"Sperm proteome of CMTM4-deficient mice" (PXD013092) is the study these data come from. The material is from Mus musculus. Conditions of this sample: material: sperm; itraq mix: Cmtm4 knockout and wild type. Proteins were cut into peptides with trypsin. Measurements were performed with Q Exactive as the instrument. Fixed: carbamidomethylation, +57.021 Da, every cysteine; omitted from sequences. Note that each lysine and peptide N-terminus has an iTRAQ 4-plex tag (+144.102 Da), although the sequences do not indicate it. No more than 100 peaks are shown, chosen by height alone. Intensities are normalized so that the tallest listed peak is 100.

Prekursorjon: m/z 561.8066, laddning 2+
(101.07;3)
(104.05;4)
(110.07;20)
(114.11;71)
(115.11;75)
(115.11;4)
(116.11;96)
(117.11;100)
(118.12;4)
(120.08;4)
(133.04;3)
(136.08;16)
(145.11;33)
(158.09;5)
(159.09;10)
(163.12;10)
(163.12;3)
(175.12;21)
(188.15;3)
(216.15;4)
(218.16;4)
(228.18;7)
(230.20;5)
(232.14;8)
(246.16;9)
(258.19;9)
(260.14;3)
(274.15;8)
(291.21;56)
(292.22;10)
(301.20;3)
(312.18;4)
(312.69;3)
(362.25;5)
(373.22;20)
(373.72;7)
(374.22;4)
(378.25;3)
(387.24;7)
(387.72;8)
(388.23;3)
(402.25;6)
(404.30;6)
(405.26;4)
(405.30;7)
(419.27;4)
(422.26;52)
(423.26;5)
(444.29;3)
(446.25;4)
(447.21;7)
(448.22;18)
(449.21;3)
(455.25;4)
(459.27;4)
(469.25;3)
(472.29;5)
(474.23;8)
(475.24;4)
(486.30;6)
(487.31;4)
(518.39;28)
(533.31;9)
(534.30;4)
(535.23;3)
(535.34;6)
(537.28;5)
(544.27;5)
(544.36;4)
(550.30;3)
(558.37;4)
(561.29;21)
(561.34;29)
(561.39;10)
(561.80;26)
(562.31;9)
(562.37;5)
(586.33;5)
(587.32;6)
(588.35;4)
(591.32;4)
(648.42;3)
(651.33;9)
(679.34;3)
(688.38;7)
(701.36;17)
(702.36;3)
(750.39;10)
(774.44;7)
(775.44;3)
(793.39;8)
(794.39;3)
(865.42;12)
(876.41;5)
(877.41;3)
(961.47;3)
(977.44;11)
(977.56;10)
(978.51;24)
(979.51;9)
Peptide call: LDVNDMK (high, 99%)
Modifications: only the fixed ones
Formula: C42[13C]6H83N11[15N]2O15S
Theoretical neutral mass: 1121.5994 Da
Precursor error: -0.7 ppm
Share of listed intensity explained: 56%
Backbone bonds with an ion: 6 of 6
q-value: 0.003
Fragment matches: [(104.05, "imm(M)"), (114.11, "reporter ion"), (115.11, "reporter ion"), (115.11, "reporter ion"), (116.11, "reporter ion"), (117.11, "reporter ion"), (118.12, "reporter ion 13C"), (145.11, "cleaved tag"), (230.20, "a1"), (258.19, "b1"), (291.21, "y1"), (292.22, "y1 13C"), (373.22, "b2"), (374.22, "b2 13C"), (422.26, "y2"), (423.26, "y2 13C"), (444.29, "a3"), (472.29, "b3"), (537.28, "y3"), (561.80, "prec 2+"), (562.31, "prec 2+ 13C"), (586.33, "b4"), (651.33, "y4"), (701.36, "b5"), (702.36, "b5 13C"), (750.39, "y5"), (865.42, "y6")]